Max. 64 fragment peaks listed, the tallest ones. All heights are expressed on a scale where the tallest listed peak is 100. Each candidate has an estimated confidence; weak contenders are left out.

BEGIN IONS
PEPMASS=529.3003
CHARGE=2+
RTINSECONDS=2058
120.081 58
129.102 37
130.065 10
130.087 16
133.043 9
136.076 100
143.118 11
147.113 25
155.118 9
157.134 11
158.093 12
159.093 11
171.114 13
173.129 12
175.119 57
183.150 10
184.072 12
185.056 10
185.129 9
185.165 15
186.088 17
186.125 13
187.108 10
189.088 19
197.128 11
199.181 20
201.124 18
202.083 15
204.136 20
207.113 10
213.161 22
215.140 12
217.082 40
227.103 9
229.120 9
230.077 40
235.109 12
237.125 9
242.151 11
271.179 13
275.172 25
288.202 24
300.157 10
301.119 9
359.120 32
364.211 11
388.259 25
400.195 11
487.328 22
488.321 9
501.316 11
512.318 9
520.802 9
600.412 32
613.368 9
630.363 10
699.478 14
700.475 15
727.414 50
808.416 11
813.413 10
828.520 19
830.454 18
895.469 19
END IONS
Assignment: NDEVIVLAGK
Match confidence: firm, 99%
Chemical formula: C46H80N12O16
Calculated mass: 1056.5815 Da
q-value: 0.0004
Order taken from the database: N1-D2
Peak identities:
147.113  y1
204.136  y2
275.172  y3
388.259  y4
487.328  y5
600.412  y6
699.478  y7
828.520  y8
230.077  b2
359.120  b3
129.102  y1-18
130.087  y1-17
186.125  y2-18
187.108  y2-17
202.083  a2
242.151  internal LAG

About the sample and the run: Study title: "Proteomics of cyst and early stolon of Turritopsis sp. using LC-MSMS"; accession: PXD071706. Sample conditions: organism: Turritopsis sp; material: early stolon; treatment: mechanical injury. The digest was prepared with trypsin. Precursors were fragmented using HCD; instrument: LTQ Orbitrap.